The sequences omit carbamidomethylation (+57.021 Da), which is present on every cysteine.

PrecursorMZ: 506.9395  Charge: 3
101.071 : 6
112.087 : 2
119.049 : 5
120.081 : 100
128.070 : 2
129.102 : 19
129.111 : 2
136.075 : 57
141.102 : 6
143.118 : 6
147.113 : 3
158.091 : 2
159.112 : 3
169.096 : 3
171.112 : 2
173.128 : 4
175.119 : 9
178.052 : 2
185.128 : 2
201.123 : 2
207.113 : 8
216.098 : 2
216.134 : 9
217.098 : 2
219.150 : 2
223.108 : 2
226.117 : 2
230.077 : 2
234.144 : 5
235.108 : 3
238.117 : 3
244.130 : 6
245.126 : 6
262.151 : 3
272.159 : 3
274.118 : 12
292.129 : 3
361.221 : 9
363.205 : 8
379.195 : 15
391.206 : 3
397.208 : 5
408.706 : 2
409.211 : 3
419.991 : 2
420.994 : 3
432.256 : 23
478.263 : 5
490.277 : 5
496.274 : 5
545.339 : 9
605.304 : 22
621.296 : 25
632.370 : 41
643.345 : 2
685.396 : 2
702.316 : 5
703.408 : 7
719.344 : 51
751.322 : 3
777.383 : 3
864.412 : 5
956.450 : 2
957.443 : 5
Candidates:
1. RSFVDNPASIAVSR: 99%
Precursor error: +1.1 ppm | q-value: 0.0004 | Residues whose order the peaks leave open: R1-F3
Peak identities: 112.087 -> Imm-R-17, 120.081 -> Imm-F, 129.111 -> a1, 141.102 -> int. PA-28, 143.118 -> int. AV-28, 158.091 -> y1-17, 169.096 -> int. PA, 171.112 -> int. AV, 173.128 -> int. SI-28, 175.119 -> y1, 185.128 -> int. IA, 201.123 -> int. SI, 207.113 -> int. SF-28, 217.098 -> int. SF-18, 230.077 -> int. DN, 235.108 -> int. SF, 245.126 -> y2-17, 262.151 -> y2, 272.159 -> int. ASI, 361.221 -> y3, 391.206 -> b3, 408.706 -> b7^2, 432.256 -> y4, 490.277 -> b4, 545.339 -> y5, 605.304 -> b5, 632.370 -> y6, 685.396 -> y7-18, 702.316 -> b6-17, 703.408 -> y7, 719.344 -> b6, 956.450 -> b9-18, 957.443 -> b9-17

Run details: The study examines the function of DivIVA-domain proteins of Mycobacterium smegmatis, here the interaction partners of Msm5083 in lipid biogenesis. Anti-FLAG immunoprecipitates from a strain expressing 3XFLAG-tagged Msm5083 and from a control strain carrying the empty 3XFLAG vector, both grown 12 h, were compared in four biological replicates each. Conditions of this sample: organism: Mycobacterium smegmatis; material: cell lysate immunoprecipitate; treatment: anti-FLAG pull-down; time: 12 h growth. The enzyme used for digestion was trypsin. Spectra were acquired by HCD fragmentation; the instrument was orbitrap.